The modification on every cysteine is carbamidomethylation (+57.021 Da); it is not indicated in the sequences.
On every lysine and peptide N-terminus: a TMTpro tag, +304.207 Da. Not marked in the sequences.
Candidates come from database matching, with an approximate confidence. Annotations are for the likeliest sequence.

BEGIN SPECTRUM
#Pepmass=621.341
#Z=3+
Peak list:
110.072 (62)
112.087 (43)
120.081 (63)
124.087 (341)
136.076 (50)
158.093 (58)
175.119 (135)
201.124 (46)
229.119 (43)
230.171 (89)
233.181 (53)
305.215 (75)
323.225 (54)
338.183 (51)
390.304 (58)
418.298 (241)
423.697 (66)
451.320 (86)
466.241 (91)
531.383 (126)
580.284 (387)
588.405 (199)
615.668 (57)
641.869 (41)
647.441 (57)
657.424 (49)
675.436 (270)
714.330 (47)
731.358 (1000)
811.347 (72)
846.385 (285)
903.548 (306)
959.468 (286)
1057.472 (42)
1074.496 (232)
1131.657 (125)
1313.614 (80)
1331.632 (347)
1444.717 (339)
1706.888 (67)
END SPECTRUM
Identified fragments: -
Top hit: no reliable match

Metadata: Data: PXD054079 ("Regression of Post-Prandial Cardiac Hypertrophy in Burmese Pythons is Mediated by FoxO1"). Sample: Python bivittatus. Sample details: material: heart ventricle tissue; mixed: pooled feeding timepoints (TMT multiplex). Protease: trypsin. Source instrument: Q Exactive HF-X. The software merged each recognised isotope cluster into one peak at charge 1.